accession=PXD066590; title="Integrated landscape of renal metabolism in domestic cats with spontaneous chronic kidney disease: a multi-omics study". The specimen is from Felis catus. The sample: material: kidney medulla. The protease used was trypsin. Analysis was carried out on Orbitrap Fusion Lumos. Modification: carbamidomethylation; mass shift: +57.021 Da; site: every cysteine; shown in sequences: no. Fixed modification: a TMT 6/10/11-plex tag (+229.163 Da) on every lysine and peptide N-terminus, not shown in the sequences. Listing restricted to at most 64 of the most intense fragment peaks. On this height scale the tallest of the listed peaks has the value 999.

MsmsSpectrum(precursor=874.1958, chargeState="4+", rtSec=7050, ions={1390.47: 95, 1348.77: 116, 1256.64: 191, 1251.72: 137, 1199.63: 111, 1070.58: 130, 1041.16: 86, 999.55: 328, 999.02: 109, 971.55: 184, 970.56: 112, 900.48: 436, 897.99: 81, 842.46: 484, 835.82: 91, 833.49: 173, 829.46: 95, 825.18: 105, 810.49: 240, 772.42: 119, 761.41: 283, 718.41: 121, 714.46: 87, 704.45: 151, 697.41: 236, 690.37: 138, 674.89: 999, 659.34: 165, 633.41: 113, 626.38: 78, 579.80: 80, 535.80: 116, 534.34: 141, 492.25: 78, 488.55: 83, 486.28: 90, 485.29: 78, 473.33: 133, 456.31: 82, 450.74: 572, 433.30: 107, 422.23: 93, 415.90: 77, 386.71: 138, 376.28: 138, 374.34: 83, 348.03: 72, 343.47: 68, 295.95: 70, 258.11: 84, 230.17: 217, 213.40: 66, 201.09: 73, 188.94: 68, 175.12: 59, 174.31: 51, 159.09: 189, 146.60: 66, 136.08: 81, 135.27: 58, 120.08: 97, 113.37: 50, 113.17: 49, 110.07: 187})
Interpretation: HYELAGVAEGWEEGTEASPPALHEAVTGK
Assignment confidence: firm, 99%
Molecular formula: C150[13C]8H239N37[15N]2O50
Monoisotopic mass: 3492.7567 Da
Precursor error: -0.7 ppm
Matched intensity: 61%
Backbone bonds with an ion: 18 of 28
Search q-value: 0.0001
Protein match: Huntingtin interacting protein 1 (HIP1, A0ABI7WAI4)
Taxon: Felis catus
Identified fragments: 110.07 = imm(H), 136.08 = imm(Y), 159.09 = imm(W), 201.09 = internal-AE, 230.17 = whole tag, 258.11 = internal-AEG, 376.28 = y1, 386.71 = b4(2+), 422.23 = b5(2+), 433.30 = y2, 450.74 = b6(2+), 534.34 = y3, 535.80 = b8(2+), 626.38 = y10(2+), 633.41 = y4, 659.34 = b3, 674.89 = y11(2+), 704.45 = y5, 718.41 = y12(2+), 772.42 = b4, 833.49 = y6, 900.48 = b6, 970.56 = y7, 971.55 = a7, 999.55 = b7, 1070.58 = b8, 1199.63 = b9, 1251.72 = y10, 1256.64 = b10, 1348.77 = y11